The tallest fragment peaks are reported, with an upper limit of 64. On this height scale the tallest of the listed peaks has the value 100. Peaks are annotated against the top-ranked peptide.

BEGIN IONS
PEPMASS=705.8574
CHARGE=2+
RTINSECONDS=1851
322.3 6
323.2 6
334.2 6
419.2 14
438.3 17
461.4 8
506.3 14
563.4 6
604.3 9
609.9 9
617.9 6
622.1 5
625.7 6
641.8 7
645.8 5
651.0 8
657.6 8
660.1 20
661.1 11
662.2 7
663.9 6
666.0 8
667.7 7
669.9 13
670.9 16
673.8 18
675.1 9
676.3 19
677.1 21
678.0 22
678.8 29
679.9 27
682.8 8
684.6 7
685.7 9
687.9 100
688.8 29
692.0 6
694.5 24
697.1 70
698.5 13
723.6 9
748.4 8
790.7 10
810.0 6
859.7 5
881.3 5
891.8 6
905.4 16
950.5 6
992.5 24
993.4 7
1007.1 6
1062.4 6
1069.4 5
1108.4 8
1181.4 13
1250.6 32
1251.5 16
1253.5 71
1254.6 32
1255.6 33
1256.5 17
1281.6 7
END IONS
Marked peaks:
m/z 419.2: b1
m/z 461.4: y4
m/z 506.3: b2
m/z 563.4: b3
m/z 676.3: b4
m/z 697.1: parent-H2O++
m/z 905.4: y8
m/z 950.5: b6
m/z 992.5: y9
m/z 993.4: y9 M+1
m/z 1108.4: b8
Best match: (tmtpro)-NSGLNC(cam)GTQR (confidence 99%)
Mods: a TMTpro tag on the N-terminus and carbamidomethylation on C6
Chemical formula: C49[13C]7H96N18[15N]2O20S
Matched intensity: 20%
Source protein: Transcriptional repressor NF-X1 (NFX1, Q12986)
Position in protein: 27-36
Measured neutral mass: 1409.700 Da
Residues the ladder does not order: N5-C6, G7-T8, Q9-R10

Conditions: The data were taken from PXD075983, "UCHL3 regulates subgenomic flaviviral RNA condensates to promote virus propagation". Sample source (organism): Homo sapiens. Sample conditions: strain: HEK293; material: streptavidin pulldown of cell lysate; extract: biotinylated proteins (BASU proximity labelling, streptavidin enrichment); mixed conditions: ZIKV sfRNA-BoxB or control RNA motif, Zika virus or mock infection. Digestion protease: trypsin. Setup: Q Exactive HF, CID. Fragment m/z values are accurate only to about 0.5.